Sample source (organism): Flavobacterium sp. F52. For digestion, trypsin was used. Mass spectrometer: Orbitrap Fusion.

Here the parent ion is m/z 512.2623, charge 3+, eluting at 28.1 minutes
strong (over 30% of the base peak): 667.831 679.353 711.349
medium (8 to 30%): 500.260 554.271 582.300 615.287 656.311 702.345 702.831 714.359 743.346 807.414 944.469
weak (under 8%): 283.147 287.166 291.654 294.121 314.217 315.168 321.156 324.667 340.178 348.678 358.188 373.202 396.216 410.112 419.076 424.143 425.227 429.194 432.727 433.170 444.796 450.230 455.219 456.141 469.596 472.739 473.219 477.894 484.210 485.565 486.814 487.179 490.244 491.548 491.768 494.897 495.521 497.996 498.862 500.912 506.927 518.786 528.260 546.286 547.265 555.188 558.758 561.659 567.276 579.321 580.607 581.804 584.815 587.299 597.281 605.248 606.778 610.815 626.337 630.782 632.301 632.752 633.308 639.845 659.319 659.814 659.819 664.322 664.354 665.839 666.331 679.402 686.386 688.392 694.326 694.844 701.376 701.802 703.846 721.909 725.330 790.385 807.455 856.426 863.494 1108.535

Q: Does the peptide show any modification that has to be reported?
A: None.

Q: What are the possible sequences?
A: ISGGLYHQPPFYR (99%)

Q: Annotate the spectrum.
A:
- 291.654: y4++
- 315.168: b4+
- 321.156: y2-NH3+
- 340.178: y5++
- 472.739: y7++
- 554.271: y8++
- 582.300: y4+
- 610.815: y9++
- 659.319: y11-NH3++
- 667.831: y11++
- 679.353: y5+
- 702.345: y12-H2O++
- 702.831: y12-NH3++
- 711.349: y12++
- 790.385: y6-NH3+
- 807.414: y6+
- 856.426: b8+
- 944.469: y7+